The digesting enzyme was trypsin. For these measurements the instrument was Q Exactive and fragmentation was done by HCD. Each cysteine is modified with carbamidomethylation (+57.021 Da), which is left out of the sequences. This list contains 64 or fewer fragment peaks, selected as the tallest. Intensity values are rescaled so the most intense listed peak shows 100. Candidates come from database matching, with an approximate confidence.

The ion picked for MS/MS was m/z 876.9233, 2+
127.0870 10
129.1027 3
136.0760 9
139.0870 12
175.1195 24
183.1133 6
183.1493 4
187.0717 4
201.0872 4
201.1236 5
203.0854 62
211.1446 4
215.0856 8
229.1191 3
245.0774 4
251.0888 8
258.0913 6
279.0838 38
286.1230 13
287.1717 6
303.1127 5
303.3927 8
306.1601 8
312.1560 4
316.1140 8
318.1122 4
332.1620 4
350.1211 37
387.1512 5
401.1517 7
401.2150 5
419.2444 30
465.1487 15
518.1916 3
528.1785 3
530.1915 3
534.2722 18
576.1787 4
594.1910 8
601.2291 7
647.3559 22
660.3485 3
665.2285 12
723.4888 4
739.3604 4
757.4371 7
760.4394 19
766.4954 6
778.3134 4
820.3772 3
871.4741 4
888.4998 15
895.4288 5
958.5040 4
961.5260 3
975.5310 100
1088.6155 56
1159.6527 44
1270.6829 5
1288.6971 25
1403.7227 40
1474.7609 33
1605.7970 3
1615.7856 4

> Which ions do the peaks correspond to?
- 175.1195: y1
- 183.1133: int IS-H2O
- 187.0717: int AD
- 201.0872: int EA
- 201.1236: int IS
- 203.0854: int MA
- 215.0856: b2-CH4SO
- 229.1191: int LD
- 245.0774: int DE
- 251.0888: a2
- 279.0838: b2
- 286.1230: b3-CH4SO
- 306.1601: y2
- 316.1140: int ADE
- 318.1122: int MAD
- 350.1211: b3
- 387.1512: int ADEA
- 401.1517: b4-CH4SO
- 419.2444: y3
- 465.1487: b4
- 530.1915: b5-CH4SO
- 534.2722: y4
- 576.1787: b5-H2O
- 594.1910: b5
- 601.2291: b6-CH4SO
- 647.3559: y5
- 665.2285: b6
- 760.4394: y6
- 778.3134: b7
- 871.4741: y7-NH3
- 888.4998: y7
- 958.5040: y8-NH3
- 975.5310: y8
- 1088.6155: y9
- 1159.6527: y10
- 1270.6829: y11-H2O
- 1288.6971: y11
- 1403.7227: y12
- 1474.7609: y13
- 1605.7970: y14

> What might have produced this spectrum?
#1 M[+15.9949]MADEAISQILDLMR	90%
#2 MM[+15.9949]ADEAISQILDLMR	10%

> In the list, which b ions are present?
b2, b3, b4, b5, b6 and b7.

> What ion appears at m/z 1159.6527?
The peak at m/z 1159.6527 belongs to y10, i.e. the last 10 residues (AISQILDLMR), charge 1+.

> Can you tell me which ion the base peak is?
m/z: 975.5310 | Ion: y8 | Description: the last 8 residues (SQILDLMR), charge 1+

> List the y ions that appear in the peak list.
y1, y2, y3, y4, y5, y6, y7, y8, y9, y10, y11, y12, y13 and y14.